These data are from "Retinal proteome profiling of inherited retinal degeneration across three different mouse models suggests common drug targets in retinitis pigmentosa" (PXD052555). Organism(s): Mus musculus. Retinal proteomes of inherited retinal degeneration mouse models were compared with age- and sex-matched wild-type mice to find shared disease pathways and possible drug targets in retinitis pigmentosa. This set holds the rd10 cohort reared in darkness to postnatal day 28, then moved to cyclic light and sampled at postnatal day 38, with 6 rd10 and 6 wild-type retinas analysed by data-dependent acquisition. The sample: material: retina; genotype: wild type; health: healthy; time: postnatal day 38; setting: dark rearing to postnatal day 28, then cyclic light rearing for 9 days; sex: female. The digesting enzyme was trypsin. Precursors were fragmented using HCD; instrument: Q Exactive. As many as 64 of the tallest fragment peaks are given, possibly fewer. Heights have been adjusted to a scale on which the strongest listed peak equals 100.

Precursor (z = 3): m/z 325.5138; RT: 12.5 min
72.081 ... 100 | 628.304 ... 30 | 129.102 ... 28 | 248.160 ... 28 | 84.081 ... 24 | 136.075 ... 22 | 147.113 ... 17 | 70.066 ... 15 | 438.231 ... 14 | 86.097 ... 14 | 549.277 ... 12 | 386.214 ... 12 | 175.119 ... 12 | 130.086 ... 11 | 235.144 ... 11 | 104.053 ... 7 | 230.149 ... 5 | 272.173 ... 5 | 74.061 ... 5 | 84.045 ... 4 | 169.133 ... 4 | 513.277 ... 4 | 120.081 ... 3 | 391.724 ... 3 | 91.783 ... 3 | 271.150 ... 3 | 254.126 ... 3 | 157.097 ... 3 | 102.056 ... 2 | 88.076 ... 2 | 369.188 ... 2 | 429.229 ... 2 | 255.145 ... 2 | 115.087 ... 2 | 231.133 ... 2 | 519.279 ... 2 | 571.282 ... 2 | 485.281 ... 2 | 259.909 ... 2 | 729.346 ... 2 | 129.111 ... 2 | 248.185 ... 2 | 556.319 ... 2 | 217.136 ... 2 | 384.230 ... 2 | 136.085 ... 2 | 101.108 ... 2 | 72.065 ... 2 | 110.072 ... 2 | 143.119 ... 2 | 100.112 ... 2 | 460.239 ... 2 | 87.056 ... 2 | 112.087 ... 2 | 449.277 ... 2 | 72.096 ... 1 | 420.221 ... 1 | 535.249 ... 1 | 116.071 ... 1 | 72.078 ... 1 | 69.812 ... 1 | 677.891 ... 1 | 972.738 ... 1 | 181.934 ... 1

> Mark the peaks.
V immonium	72.08
y1²⁺	74.06
E-H2O immonium	84.05
K-NH3 immonium	84.08
L/I immonium	86.10
K immonium	101.11
E immonium	102.06
R-NH3 immonium	112.09
y2-NH3²⁺	116.07
a2	129.10
y1-NH3	130.09
y1	147.11
b2	157.10
y2-H2O	230.15
y2-NH3	231.13
y2	248.16
int(GGR)	271.15
y8-H2O²⁺	429.23
y8²⁺	438.23

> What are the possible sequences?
{"VGGRLEDTK": "95%"}

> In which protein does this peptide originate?
T-complex protein 1 subunit epsilon (Cct5, P80316), residues 215 to 223.

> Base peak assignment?
The ion observed at m/z 72.081 is V immonium. It represents the immonium ion of valine.

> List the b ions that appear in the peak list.
b2.